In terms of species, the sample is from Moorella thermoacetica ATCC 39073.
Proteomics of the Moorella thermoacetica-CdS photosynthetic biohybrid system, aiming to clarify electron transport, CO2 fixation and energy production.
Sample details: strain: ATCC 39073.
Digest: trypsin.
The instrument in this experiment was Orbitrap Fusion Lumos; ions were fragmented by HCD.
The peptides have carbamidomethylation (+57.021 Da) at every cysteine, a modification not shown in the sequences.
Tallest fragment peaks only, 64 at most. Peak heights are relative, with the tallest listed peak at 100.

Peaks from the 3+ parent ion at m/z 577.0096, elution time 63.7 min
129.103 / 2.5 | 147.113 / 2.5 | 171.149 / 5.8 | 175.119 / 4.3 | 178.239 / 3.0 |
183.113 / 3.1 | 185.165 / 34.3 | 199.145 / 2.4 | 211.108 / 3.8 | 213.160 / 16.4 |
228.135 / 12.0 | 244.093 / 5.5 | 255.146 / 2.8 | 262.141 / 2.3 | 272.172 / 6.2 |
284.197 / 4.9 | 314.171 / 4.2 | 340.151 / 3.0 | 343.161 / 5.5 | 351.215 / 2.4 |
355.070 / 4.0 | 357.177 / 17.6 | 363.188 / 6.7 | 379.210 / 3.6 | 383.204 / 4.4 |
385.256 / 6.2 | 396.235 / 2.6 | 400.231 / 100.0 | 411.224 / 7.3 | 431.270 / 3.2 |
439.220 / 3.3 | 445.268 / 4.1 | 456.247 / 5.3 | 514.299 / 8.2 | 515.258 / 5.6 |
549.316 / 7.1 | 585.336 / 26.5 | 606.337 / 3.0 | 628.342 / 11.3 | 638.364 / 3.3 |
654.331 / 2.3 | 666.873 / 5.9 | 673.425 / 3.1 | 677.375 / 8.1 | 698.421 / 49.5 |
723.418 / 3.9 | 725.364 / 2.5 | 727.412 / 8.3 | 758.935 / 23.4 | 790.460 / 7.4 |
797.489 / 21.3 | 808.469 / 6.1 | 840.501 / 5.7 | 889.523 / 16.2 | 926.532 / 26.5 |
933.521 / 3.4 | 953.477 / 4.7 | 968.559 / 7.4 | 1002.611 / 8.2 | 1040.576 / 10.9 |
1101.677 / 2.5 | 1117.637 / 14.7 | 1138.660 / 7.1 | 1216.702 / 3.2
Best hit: IVALGHK[Acetyl]QLVLDPGAR (90%)
Modified residues: acetylation on K7
Molecular formula: C78H133N23O21
Calculated monoisotopic mass: 1728.0046 Da
Matched intensity: 48%
Backbone bonds with an ion: 13 of 15
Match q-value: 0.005
Stretches of unproven order: P13-A15
Peak identities: 175.119 = y(1), 185.165 = a(2), 213.160 = b(2), 284.197 = b(3), 379.210 = ALGH internal, 383.204 = y(4)-NH3, 400.231 = y(4), 445.268 = b(8)++, 515.258 = y(5), 549.316 = HK[Acetyl]QL internal, 628.342 = y(6), 638.364 = y(11)++, 666.873 = y(12)++, 723.418 = y(13)++, 727.412 = y(7), 758.935 = y(14)++, 808.469 = y(15)++, 840.501 = y(8), 889.523 = b(8), 968.559 = y(9), 1002.611 = b(9), 1101.677 = b(10), 1138.660 = y(10)